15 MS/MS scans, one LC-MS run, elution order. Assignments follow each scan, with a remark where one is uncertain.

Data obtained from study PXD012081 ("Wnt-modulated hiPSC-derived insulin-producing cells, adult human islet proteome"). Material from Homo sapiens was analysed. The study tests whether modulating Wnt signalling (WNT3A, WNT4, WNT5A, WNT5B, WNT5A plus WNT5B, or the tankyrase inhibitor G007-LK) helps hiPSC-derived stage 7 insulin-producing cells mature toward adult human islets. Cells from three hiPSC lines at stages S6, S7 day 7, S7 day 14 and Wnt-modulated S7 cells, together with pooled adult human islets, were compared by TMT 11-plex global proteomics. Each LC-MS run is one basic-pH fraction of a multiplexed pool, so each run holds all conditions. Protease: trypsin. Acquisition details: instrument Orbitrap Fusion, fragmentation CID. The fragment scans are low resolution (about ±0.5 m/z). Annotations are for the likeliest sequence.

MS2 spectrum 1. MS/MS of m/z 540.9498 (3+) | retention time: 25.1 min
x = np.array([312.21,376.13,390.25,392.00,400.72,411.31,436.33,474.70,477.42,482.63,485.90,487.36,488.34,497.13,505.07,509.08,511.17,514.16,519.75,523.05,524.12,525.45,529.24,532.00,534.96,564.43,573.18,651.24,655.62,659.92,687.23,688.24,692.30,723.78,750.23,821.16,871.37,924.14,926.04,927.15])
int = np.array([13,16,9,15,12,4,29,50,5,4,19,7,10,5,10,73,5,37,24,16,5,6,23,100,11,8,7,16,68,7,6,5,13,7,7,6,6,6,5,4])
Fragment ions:
436.33,b6^2
529.24,b8^2
485.90,b7^2
651.24,y6
376.13,y7^2
400.72,b5^2
534.96,p-18^3
564.43,y5
659.92,b10^2
750.23,y7
723.78,b12^2
687.23,b4
871.37,b6
511.17,y10^2
411.31,y8^2
First choice: [+229.1629]-NQQSLAVSNM[+15.9949]GAR
Certainty: fairly confident
Mods: a TMT 6/10/11-plex tag on the N-terminus and oxidation on M10; Molecular formula: C62[13C]4H114N21[15N]O23S; Monoisotopic mass: 1619.8252 Da; Precursor error: +1.4 ppm

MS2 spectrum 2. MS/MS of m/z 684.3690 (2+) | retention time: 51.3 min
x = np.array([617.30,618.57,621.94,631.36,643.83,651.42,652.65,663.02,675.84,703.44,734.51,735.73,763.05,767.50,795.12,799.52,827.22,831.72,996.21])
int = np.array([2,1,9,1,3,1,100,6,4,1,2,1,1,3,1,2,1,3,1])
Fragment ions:
767.50,b4
First choice: [+229.1629]-M[+15.9949]LNYQGLQR
Certainty: tentative

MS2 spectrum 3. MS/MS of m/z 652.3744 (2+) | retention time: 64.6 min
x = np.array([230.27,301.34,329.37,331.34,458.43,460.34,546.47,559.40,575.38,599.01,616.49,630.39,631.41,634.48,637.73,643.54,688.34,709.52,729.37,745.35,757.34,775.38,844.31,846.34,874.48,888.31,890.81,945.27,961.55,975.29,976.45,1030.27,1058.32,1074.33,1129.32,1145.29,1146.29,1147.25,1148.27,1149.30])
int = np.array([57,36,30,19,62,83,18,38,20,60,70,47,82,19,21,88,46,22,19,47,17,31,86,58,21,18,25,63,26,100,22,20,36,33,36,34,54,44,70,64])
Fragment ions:
975.29,y9
643.54,p-18^2
616.49,y6
945.27,b7
745.35,y7
688.34,b4
559.40,b3
301.34,a1
775.38,b5
329.37,b1
976.45,y9 13C
874.48,y8
888.31,b6
757.34,b5-18
First choice: [+229.1629]-VTEESLGLAR
Certainty: confident
Mods: a TMT 6/10/11-plex tag on the N-terminus; Molecular formula: C53[13C]4H99N14[15N]O19; Monoisotopic mass: 1302.7346 Da; Precursor error: -0.3 ppm

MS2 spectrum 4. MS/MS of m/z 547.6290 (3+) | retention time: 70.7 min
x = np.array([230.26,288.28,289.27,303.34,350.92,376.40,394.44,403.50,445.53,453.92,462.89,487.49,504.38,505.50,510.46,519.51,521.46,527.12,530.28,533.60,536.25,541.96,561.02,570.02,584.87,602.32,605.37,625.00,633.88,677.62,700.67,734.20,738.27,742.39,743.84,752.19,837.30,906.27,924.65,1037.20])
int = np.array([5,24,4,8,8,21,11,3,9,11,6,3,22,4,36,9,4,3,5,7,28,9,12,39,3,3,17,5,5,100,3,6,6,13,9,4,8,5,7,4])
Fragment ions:
677.62,y11^2
288.28,y3^2
504.38,y2
376.40,y1
445.53,y7-18^2
541.96,p-18^3
First choice: [+229.1629]-GSQTMTSSGAQK[+229.1629]
Certainty: confident
Mods: a TMT 6/10/11-plex tag on the N-terminus and a TMT 6/10/11-plex tag on K12; Molecular formula: C61[13C]8H119N17[15N]2O24S; Monoisotopic mass: 1639.8605 Da; Precursor error: +2.8 ppm

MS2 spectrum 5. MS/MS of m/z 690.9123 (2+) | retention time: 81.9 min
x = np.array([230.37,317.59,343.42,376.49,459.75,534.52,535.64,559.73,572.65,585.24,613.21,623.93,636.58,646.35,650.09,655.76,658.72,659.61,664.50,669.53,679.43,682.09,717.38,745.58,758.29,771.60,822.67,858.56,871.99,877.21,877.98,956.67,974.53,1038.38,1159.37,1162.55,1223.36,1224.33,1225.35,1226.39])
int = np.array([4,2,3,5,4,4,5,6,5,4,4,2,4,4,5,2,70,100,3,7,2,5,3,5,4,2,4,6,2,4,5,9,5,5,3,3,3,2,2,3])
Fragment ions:
858.56,b6
682.09,p-18^2
376.49,y1
745.58,b5
646.35,b4
822.67,y5
636.58,y3
343.42,b1
First choice: [+229.1629]-LSESVLM[+15.9949]K[+229.1629]
Certainty: fairly confident
Mods: a TMT 6/10/11-plex tag on the N-terminus, oxidation on M7 and a TMT 6/10/11-plex tag on K8; Molecular formula: C55[13C]8H111N11[15N]2O18S; Monoisotopic mass: 1379.8100 Da; Precursor error: +0.0 ppm

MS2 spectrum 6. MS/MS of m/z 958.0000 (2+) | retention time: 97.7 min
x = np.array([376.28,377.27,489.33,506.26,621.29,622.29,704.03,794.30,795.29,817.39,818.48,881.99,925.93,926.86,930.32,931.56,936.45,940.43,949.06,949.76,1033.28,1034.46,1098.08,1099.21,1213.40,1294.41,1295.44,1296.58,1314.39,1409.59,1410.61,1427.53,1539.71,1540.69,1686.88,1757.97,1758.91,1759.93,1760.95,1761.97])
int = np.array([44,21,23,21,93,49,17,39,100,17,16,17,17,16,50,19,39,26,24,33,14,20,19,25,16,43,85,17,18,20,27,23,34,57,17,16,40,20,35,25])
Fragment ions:
621.29,b3
1295.44,b9-18
622.29,b3 13C
376.28,y1
1539.71,b11
949.06,p-18^2
489.33,y2
506.26,b2
1409.59,b10-17 or y10
817.39,y5
1296.58,b9-18 13C
First choice: [+229.1629]-FEDC[+57.0215]TSENTLIK[+229.1629]
Certainty: confident
Mods: a TMT 6/10/11-plex tag on the N-terminus, carbamidomethylation on C4 and a TMT 6/10/11-plex tag on K12; Molecular formula: C77[13C]8H137N17[15N]2O28S; Monoisotopic mass: 1913.9810 Da; Precursor error: +2.3 ppm

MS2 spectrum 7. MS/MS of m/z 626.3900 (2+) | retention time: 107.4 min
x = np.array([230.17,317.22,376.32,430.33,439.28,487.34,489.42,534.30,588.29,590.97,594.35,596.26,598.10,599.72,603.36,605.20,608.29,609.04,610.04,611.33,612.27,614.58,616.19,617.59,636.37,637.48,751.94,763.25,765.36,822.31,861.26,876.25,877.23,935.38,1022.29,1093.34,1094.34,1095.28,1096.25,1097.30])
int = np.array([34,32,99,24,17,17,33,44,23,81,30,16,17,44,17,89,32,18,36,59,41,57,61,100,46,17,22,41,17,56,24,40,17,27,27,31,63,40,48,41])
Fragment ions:
617.59,p-18^2
376.32,y1
616.19,b4
822.31,y5
636.37,y3
763.25,b5
876.25,b6
489.42,y2
317.22,b1
935.38,y6
430.33,b2
588.29,a4
487.34,b3
598.10,b4-18
637.48,y3 13C
765.36,y4
877.23,b6 13C
First choice: [+229.1629]-SLGEFIK[+229.1629]
Certainty: confident
Mods: a TMT 6/10/11-plex tag on the N-terminus and a TMT 6/10/11-plex tag on K7; Molecular formula: C53[13C]8H100N10[15N]2O15; Monoisotopic mass: 1250.7640 Da; Precursor error: +1.1 ppm

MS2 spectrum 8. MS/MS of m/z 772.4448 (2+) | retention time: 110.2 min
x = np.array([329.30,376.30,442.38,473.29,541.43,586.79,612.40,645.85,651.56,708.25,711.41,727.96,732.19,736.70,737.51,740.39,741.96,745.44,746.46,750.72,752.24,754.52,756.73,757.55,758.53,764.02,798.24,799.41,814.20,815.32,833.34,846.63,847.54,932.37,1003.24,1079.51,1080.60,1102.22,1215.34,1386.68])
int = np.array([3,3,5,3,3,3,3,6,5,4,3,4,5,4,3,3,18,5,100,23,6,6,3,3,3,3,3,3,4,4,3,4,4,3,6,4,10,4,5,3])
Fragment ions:
1003.24,y10
1215.34,y12
1102.22,y11
612.40,b4
932.37,y9
711.41,b5
833.34,y8
First choice: [+229.1629]-VLVAVC[+57.0215]GVEGGVR
Certainty: fairly confident
Mods: a TMT 6/10/11-plex tag on the N-terminus and carbamidomethylation on C6; Molecular formula: C64[13C]4H119N18[15N]O19S; Monoisotopic mass: 1542.8755 Da; Precursor error: -0.3 ppm

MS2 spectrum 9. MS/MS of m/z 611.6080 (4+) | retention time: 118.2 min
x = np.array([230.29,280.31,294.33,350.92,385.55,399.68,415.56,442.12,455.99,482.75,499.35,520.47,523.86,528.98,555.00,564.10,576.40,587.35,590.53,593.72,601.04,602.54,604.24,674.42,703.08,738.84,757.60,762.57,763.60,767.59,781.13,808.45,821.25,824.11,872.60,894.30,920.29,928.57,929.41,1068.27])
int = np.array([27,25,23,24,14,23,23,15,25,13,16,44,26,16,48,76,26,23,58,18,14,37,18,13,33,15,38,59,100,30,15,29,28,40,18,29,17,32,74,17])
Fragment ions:
564.10,b6^2
929.41,y16^2
520.47,b5^2
824.11,y14^2
703.08,y12^2
767.59,y13^2
808.45,b10^2
455.99,b4^2
350.92,y6^2
415.56,y7^2
294.33,b1^2
587.35,b1
399.68,b3^2
872.60,b11^2
499.35,y4-17
601.04,y10-18^2
First choice: [+229.1629]-K[+229.1629]PLLESVPYEEALANRR
Certainty: confident
Mods: a TMT 6/10/11-plex tag on the N-terminus and a TMT 6/10/11-plex tag on K1; Molecular formula: C104[13C]8H185N27[15N]2O31; Monoisotopic mass: 2442.4000 Da; Precursor error: +1.2 ppm

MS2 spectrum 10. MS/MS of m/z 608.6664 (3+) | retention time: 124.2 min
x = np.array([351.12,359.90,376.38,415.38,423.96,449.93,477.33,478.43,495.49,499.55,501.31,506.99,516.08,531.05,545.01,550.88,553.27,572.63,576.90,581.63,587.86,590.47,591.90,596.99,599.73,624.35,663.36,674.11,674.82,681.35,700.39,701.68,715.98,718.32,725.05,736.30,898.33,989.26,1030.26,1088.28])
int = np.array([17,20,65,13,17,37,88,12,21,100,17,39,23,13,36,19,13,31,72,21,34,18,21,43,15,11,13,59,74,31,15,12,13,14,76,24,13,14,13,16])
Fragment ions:
477.33,y2
725.05,b10^2
674.82,b9^2
376.38,y1
545.01,b7^2
736.30,y4
495.49,b6^2
700.39,b4
718.32,y4-18
715.98,b10-18^2
415.38,b5^2
553.27,b3
478.43,y2 13C
First choice: [+229.1629]-LPLM[+15.9949]EC[+57.0215]VQMTK[+229.1629]
Certainty: confident
Mods: a TMT 6/10/11-plex tag on the N-terminus, oxidation on M4, carbamidomethylation on C6 and a TMT 6/10/11-plex tag on K11; Molecular formula: C73[13C]8H140N16[15N]2O22S3; Monoisotopic mass: 1822.9761 Da; Precursor error: +0.7 ppm

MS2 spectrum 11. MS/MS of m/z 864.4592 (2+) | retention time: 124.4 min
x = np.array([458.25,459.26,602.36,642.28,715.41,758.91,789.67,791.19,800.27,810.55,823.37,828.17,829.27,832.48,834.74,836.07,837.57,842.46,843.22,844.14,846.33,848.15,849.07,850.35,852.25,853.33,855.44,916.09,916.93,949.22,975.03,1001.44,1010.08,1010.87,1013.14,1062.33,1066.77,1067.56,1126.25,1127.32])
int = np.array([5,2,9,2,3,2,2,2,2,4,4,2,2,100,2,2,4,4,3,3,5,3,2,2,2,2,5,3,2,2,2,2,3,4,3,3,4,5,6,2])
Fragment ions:
602.36,y3
1126.25,b7
855.44,p-18^2
1013.14,b6
715.41,y4
1127.32,b7 13C
First choice: [+229.1629]-SLC[+57.0215]M[+15.9949]FEIPK[+229.1629]E
Certainty: fairly confident
Mods: a TMT 6/10/11-plex tag on the N-terminus, carbamidomethylation on C3, oxidation on M4 and a TMT 6/10/11-plex tag on K9; Molecular formula: C71[13C]8H128N14[15N]2O22S2; Monoisotopic mass: 1726.9040 Da; Precursor error: -0.1 ppm

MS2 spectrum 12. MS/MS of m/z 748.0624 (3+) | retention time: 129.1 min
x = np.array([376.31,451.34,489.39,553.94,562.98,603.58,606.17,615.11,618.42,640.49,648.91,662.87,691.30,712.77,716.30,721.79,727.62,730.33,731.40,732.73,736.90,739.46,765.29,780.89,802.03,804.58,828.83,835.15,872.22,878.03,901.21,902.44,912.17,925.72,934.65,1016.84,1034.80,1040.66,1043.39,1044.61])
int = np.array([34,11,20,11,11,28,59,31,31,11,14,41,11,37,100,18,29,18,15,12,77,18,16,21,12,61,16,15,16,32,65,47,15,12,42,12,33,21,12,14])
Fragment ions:
901.21,y7
804.58,y6
1034.80,b16^2
615.11,b9^2
489.39,b3
739.46,y12^2
765.29,b5
691.30,y5
451.34,y7^2
First choice: [+229.1629]-TSALYFSQTIPISEHYR
Certainty: fairly confident
Mods: a TMT 6/10/11-plex tag on the N-terminus; Molecular formula: C100[13C]4H157N24[15N]O30; Monoisotopic mass: 2241.1633 Da; Precursor error: +0.9 ppm

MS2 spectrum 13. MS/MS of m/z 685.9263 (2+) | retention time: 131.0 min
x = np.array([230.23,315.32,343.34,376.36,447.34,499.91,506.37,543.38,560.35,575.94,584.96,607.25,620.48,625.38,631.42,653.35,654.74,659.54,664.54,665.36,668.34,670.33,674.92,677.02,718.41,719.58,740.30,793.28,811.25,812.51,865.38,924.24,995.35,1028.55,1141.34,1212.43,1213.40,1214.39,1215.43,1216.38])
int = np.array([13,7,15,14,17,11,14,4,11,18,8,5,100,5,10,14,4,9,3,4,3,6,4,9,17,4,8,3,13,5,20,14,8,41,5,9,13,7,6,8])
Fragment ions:
1028.55,y7
865.38,y6
447.34,y2
718.41,y5
343.34,b1
376.36,y1
506.37,b2
653.35,b3
811.25,b5
560.35,y3
631.42,y4
677.02,p-18^2
995.35,b7
740.30,b4
315.32,a1
625.38,a3
543.38,y3-17
719.58,y5 13C
793.28,b5-18
First choice: [+229.1629]-IYFSAIAK[+229.1629]
Certainty: confident
Mods: a TMT 6/10/11-plex tag on the N-terminus and a TMT 6/10/11-plex tag on K8; Molecular formula: C61[13C]8H109N11[15N]2O15; Monoisotopic mass: 1369.8375 Da; Precursor error: +0.4 ppm

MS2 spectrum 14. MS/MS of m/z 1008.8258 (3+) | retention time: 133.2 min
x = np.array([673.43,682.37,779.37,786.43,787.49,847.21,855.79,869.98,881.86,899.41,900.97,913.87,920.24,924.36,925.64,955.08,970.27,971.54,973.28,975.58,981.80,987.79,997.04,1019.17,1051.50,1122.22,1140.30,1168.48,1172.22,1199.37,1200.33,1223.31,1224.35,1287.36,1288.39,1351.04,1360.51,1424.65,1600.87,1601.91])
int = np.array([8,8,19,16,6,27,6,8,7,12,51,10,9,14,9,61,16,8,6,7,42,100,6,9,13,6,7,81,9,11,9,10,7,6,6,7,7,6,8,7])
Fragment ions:
1168.48,y10-18
786.43,b5
924.36,y8
1051.50,b17^2
899.41,b6
1199.37,b10
913.87,y15^2
920.24,b15^2
1019.17,y18-18^2
1172.22,b19^2
1200.33,b10 13C
682.37,y6
673.43,b4
1600.87,b13
1601.91,b13 13C
1287.36,y11
1288.39,y11 13C
1424.65,y12
787.49,b5 13C
First choice: [+229.1629]-ENSLILAGGDC[+57.0215]QLHTM[+15.9949]DLETGTFTR
Certainty: fairly confident
Mods: a TMT 6/10/11-plex tag on the N-terminus, carbamidomethylation on C11 and oxidation on M16; Molecular formula: C124[13C]4H207N34[15N]O45S2; Monoisotopic mass: 3023.4531 Da; Precursor error: +0.8 ppm

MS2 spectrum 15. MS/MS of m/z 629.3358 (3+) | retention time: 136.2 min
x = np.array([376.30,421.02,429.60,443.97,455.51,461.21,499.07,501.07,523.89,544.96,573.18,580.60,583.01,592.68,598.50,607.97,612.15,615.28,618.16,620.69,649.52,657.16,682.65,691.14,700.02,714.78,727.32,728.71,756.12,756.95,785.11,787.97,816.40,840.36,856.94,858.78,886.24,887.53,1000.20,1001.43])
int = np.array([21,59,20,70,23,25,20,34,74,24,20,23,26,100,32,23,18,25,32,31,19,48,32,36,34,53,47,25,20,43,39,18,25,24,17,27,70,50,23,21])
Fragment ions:
523.89,y9^2
443.97,y8^2
886.24,y8
727.32,b5
501.07,b7^2
598.50,b4
840.36,b6
580.60,y10^2
499.07,b3
649.52,b10^2
856.94,b14^2
First choice: [+229.1629]-VIGVELC[+57.0215]PEAVEDAR
Certainty: fairly confident
Mods: a TMT 6/10/11-plex tag on the N-terminus and carbamidomethylation on C7; Molecular formula: C78[13C]4H137N20[15N]O27S; Monoisotopic mass: 1884.9818 Da; Precursor error: +2.0 ppm